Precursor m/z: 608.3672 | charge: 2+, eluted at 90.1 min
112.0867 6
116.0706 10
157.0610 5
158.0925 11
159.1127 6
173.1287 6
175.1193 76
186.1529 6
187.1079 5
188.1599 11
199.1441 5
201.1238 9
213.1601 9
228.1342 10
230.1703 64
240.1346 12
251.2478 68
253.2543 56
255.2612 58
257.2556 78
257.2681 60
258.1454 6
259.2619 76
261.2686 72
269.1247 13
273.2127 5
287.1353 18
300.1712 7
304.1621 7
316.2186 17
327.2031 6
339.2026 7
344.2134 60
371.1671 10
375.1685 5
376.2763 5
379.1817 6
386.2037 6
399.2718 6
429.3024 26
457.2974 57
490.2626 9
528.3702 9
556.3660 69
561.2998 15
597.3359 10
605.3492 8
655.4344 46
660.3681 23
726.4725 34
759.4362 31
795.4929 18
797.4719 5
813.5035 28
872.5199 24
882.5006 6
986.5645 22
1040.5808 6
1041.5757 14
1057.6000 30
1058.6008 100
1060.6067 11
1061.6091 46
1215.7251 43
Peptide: (+229.16)-NIVVASVER [confident]
Elemental formula: C50[13C]4H95N14[15N]O16 | Monoisotopic mass: 1214.7186 Da | Precursor error: +1.0 ppm | Protein: Uncharacterized protein (MGAL_10B019598, A0A8B6FN32) | Location: 336-344
Identified fragments:
  112.0867 immonium R-NH3
  158.0925 y1-NH3
  175.1193 y1
  230.1703 cleaved tag
  240.1346 int VAS-H2O
  258.1454 int VAS
  287.1353 y2-NH3
  304.1621 y2
  316.2186 a1
  344.2134 b1
  386.2037 y3-NH3
  429.3024 a2
  457.2974 b2
  490.2626 y4
  528.3702 a3
  556.3660 b3
  561.2998 y5
  655.4344 b4
  660.3681 y6
  726.4725 b5
  759.4362 y7
  795.4929 b6-H2O
  813.5035 b6
  872.5199 y8
  1215.7251 p

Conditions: Derived from Mytilus galloprovincialis. The sample: material: oocytes; multiplexed conditions: seawater control, DMSO 1.5 M, ethylene glycol 1.5 M, each cryoprotectant with flash freezing or monitored slow freezing; fraction: 4. Digestion: trypsin. Tandem mass spectra were obtained on LTQ Orbitrap Elite.